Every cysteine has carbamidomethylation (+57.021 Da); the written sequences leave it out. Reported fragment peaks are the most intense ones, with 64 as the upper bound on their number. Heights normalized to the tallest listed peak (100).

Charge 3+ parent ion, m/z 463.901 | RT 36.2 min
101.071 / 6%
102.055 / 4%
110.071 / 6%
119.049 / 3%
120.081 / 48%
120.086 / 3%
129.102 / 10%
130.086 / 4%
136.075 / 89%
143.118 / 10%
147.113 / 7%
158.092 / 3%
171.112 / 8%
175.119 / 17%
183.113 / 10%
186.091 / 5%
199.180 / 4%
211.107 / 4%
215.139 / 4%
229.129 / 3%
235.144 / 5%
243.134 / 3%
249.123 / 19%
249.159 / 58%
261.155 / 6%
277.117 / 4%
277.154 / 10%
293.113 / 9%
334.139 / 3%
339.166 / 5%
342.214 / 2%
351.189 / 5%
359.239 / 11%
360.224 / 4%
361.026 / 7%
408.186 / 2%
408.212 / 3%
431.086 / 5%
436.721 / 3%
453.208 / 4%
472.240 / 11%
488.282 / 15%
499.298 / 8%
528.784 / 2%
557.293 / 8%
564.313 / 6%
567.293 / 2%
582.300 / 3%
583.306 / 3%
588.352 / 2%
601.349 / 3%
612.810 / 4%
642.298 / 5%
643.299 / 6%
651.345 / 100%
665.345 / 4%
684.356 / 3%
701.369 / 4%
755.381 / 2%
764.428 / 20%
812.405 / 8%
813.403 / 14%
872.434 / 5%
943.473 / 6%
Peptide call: FEGLAGNHFIER (very high, 99%)
Calculated mass: 1388.6837 Da; Bond coverage: 8 of 11; Protein match: 1-acylglycerol-3-phosphate O-acyltransferase (Rv2182c, O53516); Location: 183-194; Protein's organism: Mycobacterium tuberculosis
Peak labels: 102.055 -> imm(E), 110.071 -> imm(H), 120.081 -> imm(F), 158.092 -> y1-NH3+, 175.119 -> y1+, 249.123 -> a2+, 277.117 -> b2+, 334.139 -> b3+, 351.189 -> y5++, 408.212 -> y6++, 436.721 -> y7++, 472.240 -> y8++, 528.784 -> y9++, 557.293 -> y10++, 564.313 -> y4+, 612.810 -> y11-H2O++, 701.369 -> y5+, 872.434 -> y7+, 943.473 -> y8+
Likely co-fragmented peptide: YLYEIAR/2 at m/z 464.25, with 277.154 -> b2+, 359.239 -> y3+, 488.282 -> y4+, 651.345 -> y5+, 764.428 -> y6+

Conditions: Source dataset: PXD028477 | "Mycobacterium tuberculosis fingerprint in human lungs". Species listed for the study: Homo sapiens and Mycobacterium tuberculosis H37Rv. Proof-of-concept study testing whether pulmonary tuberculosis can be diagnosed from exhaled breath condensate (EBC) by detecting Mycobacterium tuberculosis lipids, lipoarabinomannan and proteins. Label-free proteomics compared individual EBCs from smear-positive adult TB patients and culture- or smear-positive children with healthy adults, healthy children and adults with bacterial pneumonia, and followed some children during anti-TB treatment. The sample: material: exhaled breath condensate; extract: total protein, trypsin digest. The proteins underwent trypsin digestion. Instrument: Q Exactive HF-X.